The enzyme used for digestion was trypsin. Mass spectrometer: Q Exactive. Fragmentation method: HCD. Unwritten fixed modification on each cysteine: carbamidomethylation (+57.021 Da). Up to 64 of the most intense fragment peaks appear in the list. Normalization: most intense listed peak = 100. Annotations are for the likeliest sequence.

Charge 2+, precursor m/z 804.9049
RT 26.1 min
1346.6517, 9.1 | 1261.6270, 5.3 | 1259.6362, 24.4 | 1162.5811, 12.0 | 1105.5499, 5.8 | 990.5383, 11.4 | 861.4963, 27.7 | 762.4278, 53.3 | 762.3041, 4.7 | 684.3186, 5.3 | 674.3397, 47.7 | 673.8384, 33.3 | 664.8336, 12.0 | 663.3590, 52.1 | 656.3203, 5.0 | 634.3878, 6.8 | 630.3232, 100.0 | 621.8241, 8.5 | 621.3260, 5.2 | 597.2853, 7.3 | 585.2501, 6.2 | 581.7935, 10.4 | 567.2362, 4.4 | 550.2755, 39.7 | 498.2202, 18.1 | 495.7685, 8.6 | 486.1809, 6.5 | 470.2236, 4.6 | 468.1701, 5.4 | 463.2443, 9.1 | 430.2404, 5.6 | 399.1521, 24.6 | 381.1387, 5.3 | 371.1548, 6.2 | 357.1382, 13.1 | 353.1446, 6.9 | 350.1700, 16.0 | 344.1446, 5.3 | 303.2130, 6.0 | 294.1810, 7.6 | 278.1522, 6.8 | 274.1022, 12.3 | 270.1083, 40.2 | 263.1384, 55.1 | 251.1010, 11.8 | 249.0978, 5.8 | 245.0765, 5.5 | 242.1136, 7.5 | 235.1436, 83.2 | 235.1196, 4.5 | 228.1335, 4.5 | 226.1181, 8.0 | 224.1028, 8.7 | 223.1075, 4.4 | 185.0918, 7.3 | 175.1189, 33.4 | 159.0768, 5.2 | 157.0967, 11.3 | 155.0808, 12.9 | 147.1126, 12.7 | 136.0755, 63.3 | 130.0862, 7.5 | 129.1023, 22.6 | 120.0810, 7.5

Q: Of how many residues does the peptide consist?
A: Residues: 14.

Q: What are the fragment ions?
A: {"imm(Y)": 136.0755, "int PG": 155.0808, "int SP-CO": 157.0967, "y1": 175.1189, "int SP": 185.0918, "int YS-CO": 223.1075, "int SPG-H2O": 224.1028, "a2": 235.1436, "int SPG": 242.1136, "int DE": 245.0765, "int YS": 251.1010, "b2": 263.1384, "int PGD": 270.1083, "y2": 303.2130, "int DEV": 344.1446, "b3": 350.1700, "int SPGD": 357.1382, "int PGDE": 399.1521, "y3": 463.2443, "y8 2+": 495.7685, "int PGDEV": 498.2202, "y4": 550.2755, "y10 2+": 581.7935, "int PGDEVV": 597.2853, "y11 2+": 630.3232, "y5": 663.3590, "y12-H2O 2+": 664.8336, "y12 2+": 673.8384, "y12 2+ 13C": 674.3397, "y6": 762.4278, "y7": 861.4963, "y8": 990.5383, "y10": 1162.5811, "y11": 1259.6362}

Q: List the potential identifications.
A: VYSPGDEVVLSCKR
Estimated probability: 99%

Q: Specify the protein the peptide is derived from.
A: Beta-2-glycoprotein 1 (APOH, C0H7U1), residues 42 to 55.

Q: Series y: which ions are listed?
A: y1, y2, y3, y4, y5, y6, y7, y8, y10, y11 and y12.